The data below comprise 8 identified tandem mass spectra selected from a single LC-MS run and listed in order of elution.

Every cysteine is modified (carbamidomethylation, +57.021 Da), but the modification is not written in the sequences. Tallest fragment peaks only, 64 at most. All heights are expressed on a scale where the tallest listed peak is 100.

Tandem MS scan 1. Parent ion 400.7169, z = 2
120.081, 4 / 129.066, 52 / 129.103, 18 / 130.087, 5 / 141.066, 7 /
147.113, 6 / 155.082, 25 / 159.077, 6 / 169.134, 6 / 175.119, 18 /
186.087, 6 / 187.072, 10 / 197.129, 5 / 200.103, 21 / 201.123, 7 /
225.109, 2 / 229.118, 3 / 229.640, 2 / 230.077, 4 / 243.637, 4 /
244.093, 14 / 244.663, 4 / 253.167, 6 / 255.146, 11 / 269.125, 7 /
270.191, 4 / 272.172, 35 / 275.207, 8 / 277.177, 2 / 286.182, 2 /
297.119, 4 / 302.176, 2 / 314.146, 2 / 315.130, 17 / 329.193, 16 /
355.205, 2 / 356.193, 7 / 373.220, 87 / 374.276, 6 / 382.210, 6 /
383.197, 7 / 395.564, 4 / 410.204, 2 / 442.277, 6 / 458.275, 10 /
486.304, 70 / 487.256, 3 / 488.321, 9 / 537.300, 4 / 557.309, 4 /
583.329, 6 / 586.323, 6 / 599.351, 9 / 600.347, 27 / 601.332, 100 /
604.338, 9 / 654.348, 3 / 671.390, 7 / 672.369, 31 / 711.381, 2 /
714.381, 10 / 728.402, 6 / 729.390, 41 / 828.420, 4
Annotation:
y1 +R 175.12
y2 +P 272.17
y3 +T 373.22
y4 +I 486.30
y5 +N[+0.9840] 601.33
y6 +A 672.37
y7 +G 729.39
b2 +AG 129.07
b3 +A 200.10
b4 +N[+0.9840] 315.13
y2-NH3 255.15
y3-H2O 355.21
y3-NH3 356.19
y7-H2O 711.38
b4-H2O 297.12
b5-H2O 410.20
int(AN[+0.9840]-CO) 159.08
int(AN[+0.9840]) 187.07
int(N[+0.9840]I-CO) 201.12
int(N[+0.9840]I) 229.12
int(GAN[+0.9840]) 244.09
What it could be:
* AGAN[+0.9840]ITPR | confident, 99%
Modified residues: deamidation on N4
Mass error: +0.5 ppm
Backbone bonds with an ion: 7 of 7
Species: Homo sapiens
Measured neutral mass: 799.419 Da

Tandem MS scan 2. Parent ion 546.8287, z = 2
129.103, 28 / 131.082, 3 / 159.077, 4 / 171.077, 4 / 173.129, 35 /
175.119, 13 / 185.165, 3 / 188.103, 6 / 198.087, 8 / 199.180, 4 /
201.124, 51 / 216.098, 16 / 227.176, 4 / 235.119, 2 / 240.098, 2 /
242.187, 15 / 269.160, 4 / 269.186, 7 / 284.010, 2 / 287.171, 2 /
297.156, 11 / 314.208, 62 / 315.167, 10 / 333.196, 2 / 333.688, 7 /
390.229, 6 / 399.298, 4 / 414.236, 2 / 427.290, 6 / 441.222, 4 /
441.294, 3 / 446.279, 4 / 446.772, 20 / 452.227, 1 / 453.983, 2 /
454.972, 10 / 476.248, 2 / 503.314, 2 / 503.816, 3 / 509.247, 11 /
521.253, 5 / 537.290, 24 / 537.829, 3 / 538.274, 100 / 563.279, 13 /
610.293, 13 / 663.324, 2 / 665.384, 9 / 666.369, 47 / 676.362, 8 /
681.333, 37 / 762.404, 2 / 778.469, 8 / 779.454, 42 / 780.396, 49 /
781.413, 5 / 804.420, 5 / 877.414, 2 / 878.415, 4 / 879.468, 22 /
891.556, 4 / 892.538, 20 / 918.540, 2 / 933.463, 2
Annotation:
y1 +R 175.12
y3 +HQ[+0.9840] 441.22
y4 +P 538.27
y5 +K 666.37
y5^2 333.69
y6 +L 779.45
y6^2 390.23
y7 +L 892.54
y7^2 446.77
y8^2 +L 503.31
b2 +SL 201.12
b3 +L 314.21
b4 +L 427.29
b8 918.54
a2 173.13
a4 399.30
precursor-H2O^2 537.83
int(LL-CO) 199.18
int(LL) 227.18
int(PH) 235.12
int(LK) 242.19
What it could be:
* SLLLKPHQ[+0.9840]R | confident, 99%
Modified residues: deamidation on Q8
Mass error: -2.1 ppm
Backbone bonds with an ion: 7 of 8
Species: Homo sapiens
Measured neutral mass: 1091.643 Da

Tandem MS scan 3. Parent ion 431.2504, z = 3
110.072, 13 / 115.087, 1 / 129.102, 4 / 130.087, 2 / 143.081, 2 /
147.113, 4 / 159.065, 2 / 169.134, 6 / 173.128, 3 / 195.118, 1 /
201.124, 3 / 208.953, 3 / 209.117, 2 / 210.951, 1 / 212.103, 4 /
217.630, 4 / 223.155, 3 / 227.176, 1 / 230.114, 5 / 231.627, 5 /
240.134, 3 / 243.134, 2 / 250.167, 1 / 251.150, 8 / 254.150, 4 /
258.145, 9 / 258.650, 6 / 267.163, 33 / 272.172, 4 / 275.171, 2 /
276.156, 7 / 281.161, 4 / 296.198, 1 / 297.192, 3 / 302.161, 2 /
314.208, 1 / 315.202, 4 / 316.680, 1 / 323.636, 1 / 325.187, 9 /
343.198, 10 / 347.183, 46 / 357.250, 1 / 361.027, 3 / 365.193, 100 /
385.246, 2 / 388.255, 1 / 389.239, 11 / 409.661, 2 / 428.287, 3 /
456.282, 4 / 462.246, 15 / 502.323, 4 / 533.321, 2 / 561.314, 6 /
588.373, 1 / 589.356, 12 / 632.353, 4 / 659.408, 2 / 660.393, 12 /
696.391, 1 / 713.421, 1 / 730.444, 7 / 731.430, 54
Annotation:
y1 +K 147.11
y2 +Q[+0.9840] 276.16
y3 +I 389.24
y4 +L 502.32
y5 +S 589.36
y6 +A 660.39
y7 +A 731.43
b2 +HI 251.15
b3 +N 365.19
b4 +P 462.25
b4^2 231.63
b5 +V 561.31
b5^2 281.16
b6 +A 632.35
b6^2 316.68
y1-H2O 129.10
y1-NH3 130.09
y2-H2O 258.15
y7-H2O 713.42
b3-H2O 347.18
a2 223.16
a5 533.32
int(AA-CO) 115.09
int(AA) 143.08
int(SL-CO) 173.13
int(SL) 201.12
int(NP) 212.10
int(LI) 227.18
int(AAS) 230.11
int(IQ[+0.9840]) 243.13
int(SLI-H2O) 296.20
int(SLI) 314.21
int(INP) 325.19
int(AASL) 343.20
int(ASLI) 385.25
immonium H 110.07
What it could be:
* HINPVAASLIQ[+0.9840]K | confident, 99%
Modified residues: deamidation on Q11
Mass error: -0.2 ppm
Backbone bonds with an ion: 10 of 11
Species: Homo sapiens
Measured neutral mass: 1290.729 Da

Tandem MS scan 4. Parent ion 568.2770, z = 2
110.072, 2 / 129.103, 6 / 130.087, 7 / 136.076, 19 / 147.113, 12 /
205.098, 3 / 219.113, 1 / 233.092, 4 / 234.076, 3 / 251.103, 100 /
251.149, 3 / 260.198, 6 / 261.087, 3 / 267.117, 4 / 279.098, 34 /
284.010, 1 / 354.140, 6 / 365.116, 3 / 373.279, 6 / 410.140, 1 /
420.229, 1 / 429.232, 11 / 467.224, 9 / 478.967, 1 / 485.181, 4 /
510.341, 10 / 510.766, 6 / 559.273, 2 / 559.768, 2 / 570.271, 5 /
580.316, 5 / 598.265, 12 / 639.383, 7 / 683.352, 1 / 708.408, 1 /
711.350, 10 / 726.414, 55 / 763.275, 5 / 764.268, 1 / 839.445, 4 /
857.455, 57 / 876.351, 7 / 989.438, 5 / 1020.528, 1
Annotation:
y1 +K 147.11
y2 +L 260.20
y3 +L 373.28
y4 +H 510.34
y5 +E 639.38
y6 +S 726.41
y7 +M 857.46
y7^2 429.23
y8 +Y 1020.53
y8^2 510.77
b2 +N[+0.9840]Y 279.10
b3 +M 410.14
b6 +SEH 763.28
b7 +L 876.35
b8 +L 989.44
y1-H2O 129.10
y1-NH3 130.09
y6-H2O 708.41
y7-H2O 839.45
y7-H2O^2 420.23
b2-H2O 261.09
a2 251.10
precursor-H2O^2 559.27
precursor-NH3^2 559.77
int(HL) 251.15
int(SEH) 354.14
int(SEHL) 467.22
int(MSEH) 485.18
immonium H 110.07
immonium Y 136.08
What it could be:
* N[+0.9840]YMSEHLLK | confident, 99%
Modified residues: deamidation on N1
Mass error: +1.3 ppm
Backbone bonds with an ion: 8 of 8
Species: Homo sapiens
Measured neutral mass: 1134.539 Da

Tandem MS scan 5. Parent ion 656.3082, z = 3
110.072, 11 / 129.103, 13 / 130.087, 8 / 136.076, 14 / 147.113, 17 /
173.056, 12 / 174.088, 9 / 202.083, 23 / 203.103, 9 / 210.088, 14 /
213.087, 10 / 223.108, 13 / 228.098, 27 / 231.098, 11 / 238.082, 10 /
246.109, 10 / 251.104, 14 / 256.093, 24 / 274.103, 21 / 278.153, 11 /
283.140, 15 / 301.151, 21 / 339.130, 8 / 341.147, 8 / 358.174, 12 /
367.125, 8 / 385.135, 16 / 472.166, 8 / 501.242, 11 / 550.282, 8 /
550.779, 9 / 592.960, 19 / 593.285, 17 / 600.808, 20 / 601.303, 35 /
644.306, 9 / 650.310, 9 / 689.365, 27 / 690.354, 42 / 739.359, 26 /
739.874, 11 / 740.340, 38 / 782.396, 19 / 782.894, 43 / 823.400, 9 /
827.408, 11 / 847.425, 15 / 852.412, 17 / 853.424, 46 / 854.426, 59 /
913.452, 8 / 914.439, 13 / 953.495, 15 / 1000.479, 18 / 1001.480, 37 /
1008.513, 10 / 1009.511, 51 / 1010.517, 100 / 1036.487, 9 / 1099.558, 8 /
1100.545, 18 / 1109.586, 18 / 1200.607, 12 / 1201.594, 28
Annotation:
y1 +K 147.11
y2 +M 278.15
y5 +N[+0.9840]SL 593.29
y6 +P 690.35
y7 +H 827.41
y8 +S 914.44
y9 +S 1001.48
y9^2 501.24
y10 +V 1100.55
y10^2 550.78
y11 +T 1201.59
y11^2 601.30
y13^2 +YL 739.36
y14^2 +S 782.89
y15^2 +E 847.43
b2 +DG 173.06
b3 +T 274.10
y1-H2O 129.10
y1-NH3 130.09
b3-H2O 256.09
b4-H2O 385.14
b5-H2O 472.17
a3 246.11
precursor-H2O^3 650.31
immonium H 110.07
immonium Y 136.08
What it could be:
* DGTESYLTVSSHPN[+0.9840]SLMK | confident, 99%
Modified residues: deamidation on N14
Mass error: +1.9 ppm
Backbone bonds with an ion: 13 of 17
Species: Homo sapiens
Measured neutral mass: 1965.903 Da

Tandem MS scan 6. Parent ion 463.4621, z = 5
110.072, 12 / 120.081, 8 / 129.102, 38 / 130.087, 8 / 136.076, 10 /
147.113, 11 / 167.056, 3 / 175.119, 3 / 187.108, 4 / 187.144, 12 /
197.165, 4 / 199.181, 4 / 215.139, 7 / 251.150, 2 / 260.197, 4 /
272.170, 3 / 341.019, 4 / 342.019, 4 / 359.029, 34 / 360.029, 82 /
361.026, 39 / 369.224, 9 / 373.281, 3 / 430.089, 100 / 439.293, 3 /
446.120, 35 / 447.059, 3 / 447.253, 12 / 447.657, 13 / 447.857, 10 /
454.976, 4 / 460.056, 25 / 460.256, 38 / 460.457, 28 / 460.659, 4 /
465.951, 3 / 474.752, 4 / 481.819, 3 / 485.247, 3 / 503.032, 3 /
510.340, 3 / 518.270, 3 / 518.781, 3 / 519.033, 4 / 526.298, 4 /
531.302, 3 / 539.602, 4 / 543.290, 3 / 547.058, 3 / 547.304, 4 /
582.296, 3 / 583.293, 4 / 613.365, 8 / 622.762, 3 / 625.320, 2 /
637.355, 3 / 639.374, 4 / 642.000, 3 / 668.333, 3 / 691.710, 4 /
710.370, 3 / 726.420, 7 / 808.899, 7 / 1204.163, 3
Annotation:
y1 +K 147.11
y2 +L 260.20
y3 +L 373.28
y3^2 187.14
y4 +H 510.34
y6 +SE 726.42
y11^3 485.25
y12^2 +Y 808.90
y12^3 539.60
y13^3 +K 582.30
y1-H2O 129.10
y1-NH3 130.09
b4-NH3 439.29
precursor-NH3^5 460.06
immonium H 110.07
immonium F 120.08
immonium Y 136.08
precursor-NH3^5 isotope 460.26
precursor-NH3^5 2nd isotope 460.46
precursor-NH3^5 3rd isotope 460.66
What it could be:
* KITLLKYFRNYM[+15.9949]SEHLLK | confident, 99%
Modified residues: oxidation on M12
Mass error: +1.1 ppm
Backbone bonds with an ion: 8 of 17
Species: Homo sapiens
Measured neutral mass: 2312.274 Da

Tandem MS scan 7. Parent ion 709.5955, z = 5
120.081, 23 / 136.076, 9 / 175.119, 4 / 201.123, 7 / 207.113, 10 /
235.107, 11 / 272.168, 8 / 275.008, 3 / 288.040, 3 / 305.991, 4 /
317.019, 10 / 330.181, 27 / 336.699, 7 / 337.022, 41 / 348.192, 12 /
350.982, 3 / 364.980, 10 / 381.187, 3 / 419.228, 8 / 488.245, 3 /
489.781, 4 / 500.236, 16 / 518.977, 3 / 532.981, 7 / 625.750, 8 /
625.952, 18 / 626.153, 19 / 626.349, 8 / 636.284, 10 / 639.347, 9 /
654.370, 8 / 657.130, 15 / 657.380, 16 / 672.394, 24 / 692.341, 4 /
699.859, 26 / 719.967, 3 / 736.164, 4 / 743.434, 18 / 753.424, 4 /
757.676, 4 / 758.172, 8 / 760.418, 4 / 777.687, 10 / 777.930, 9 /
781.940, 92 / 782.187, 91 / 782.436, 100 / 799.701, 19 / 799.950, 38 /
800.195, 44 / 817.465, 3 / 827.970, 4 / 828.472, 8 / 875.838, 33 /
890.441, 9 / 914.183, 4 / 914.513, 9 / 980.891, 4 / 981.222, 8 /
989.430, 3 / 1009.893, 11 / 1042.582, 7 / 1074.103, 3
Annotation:
y1 +R 175.12
y2 +P 272.17
y5 +PER 654.37
y8^2 +NPL 489.78
y11^2 +GLE 639.35
y13^2 +NK 760.42
y23^3 875.84
y24^3 +D 914.18
y26^3 +SL 980.89
y27^3 +S 1009.89
b2 +FS 235.11
b3 +I 348.19
b4 +A 419.23
b3-H2O 330.18
a2 207.11
immonium F 120.08
y24^3 isotope 914.51
y26^3 isotope 981.22
What it could be:
* FSIAPSSLDPSNRKPLTVLNKGLENPLPERPR at M+1 | fairly confident, 90%
Modified residues: none
Backbone bonds with an ion: 13 of 31
Species: Homo sapiens
Measured neutral mass: 3542.941 Da (M+1 peak)

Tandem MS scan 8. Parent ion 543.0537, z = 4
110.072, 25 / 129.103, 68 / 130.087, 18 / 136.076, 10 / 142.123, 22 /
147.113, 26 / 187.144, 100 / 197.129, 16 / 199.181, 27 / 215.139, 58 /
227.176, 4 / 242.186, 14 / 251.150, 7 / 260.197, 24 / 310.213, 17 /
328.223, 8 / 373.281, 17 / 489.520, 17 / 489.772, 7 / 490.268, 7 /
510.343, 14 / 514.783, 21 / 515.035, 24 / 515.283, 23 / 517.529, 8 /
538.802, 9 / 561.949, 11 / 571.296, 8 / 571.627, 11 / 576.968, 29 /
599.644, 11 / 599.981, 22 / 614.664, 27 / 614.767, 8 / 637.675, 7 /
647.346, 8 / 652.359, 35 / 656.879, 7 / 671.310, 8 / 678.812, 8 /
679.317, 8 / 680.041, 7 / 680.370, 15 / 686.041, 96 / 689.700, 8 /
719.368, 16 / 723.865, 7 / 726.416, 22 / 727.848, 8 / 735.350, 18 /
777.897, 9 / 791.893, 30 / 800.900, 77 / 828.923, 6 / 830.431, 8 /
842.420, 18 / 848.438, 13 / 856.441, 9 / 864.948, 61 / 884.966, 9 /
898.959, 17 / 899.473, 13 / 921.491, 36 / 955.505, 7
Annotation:
y1 +K 147.11
y2 +L 260.20
y3 +L 373.28
y3^2 187.14
y4 +H 510.34
y6 +SE 726.42
y11^2 719.37
y12^2 +Y 800.90
y13^2 +K 864.95
y13^3 576.97
y14^2 +L 921.49
y14^3 614.66
y15^3 +L 652.36
y15^4 489.52
y16^3 +T 686.04
y16^4 514.78
b2 +IT 215.14
b3 +L 328.22
b10^2 656.88
b13^2 +MSE 830.43
b14^2 +H 898.96
b14^3 599.64
b15^2 +L 955.51
y1-H2O 129.10
y1-NH3 130.09
y2-H2O 242.19
y12-H2O^2 791.89
y13-NH3^2 856.44
b2-H2O 197.13
b3-H2O 310.21
precursor-NH3^4 538.80
int(LL-CO) 199.18
int(LL) 227.18
int(HL) 251.15
immonium H 110.07
immonium Y 136.08
y15^4 isotope 489.77
y16^4 isotope 515.04
y16^4 2nd isotope 515.28
b14^3 isotope 599.98
What it could be:
* ITLLKYFRNYMSEHLLK | confident, 99%
Modified residues: none
Mass error: +1.9 ppm
Backbone bonds with an ion: 12 of 16
Species: Homo sapiens
Measured neutral mass: 2168.186 Da

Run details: The sample originates from Homo sapiens. Proteins were digested with trypsin. Acquired with HCD fragmentation.